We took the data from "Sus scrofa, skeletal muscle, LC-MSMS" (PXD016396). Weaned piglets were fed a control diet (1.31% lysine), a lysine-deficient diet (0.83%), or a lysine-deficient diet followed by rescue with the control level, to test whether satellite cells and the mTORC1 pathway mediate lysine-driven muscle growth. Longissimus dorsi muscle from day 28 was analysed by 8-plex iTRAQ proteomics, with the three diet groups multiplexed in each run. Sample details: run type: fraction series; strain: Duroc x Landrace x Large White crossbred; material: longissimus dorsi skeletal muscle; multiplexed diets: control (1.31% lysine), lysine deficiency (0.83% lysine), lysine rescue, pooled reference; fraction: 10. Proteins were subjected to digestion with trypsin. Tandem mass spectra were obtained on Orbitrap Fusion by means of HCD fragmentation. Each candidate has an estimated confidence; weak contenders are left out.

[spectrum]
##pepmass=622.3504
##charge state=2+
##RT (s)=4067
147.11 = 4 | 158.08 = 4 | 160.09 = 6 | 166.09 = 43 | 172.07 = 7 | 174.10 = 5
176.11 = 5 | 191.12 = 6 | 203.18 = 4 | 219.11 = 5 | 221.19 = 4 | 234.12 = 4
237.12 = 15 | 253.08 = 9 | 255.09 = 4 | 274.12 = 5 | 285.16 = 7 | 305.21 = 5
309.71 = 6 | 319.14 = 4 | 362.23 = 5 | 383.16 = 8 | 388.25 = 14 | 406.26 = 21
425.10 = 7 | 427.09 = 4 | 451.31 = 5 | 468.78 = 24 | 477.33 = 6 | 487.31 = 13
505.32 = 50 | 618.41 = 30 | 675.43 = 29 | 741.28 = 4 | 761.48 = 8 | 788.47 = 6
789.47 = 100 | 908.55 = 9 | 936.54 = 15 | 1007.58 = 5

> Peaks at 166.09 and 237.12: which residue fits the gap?
The interval measures 71.03 and matches alanine (A), residue mass 71.04.

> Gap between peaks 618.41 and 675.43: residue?
The step is 57.02; glycine (G) has residue mass 57.02 and matches it.

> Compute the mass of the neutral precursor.
Evaluating 2 × (m/z − 1.00728) gives 1242.686 Da.

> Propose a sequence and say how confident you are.
1) (itraq8)-TVLGNFAAF, probability 0.99

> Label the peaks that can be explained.
ion	m/z
y1 +F	166.09
y2 +A	237.12
b1 +(itraq8)-T	406.26
b2 +V	505.32
b3 +L	618.41
b4 +G	675.43
b5 +N	789.47
b6 +F	936.54
b7 +A	1007.58
y2-18	219.11
b2-18	487.31
a2	477.33
a5	761.48
a6	908.55
GN internal	172.07
GNF internal	319.14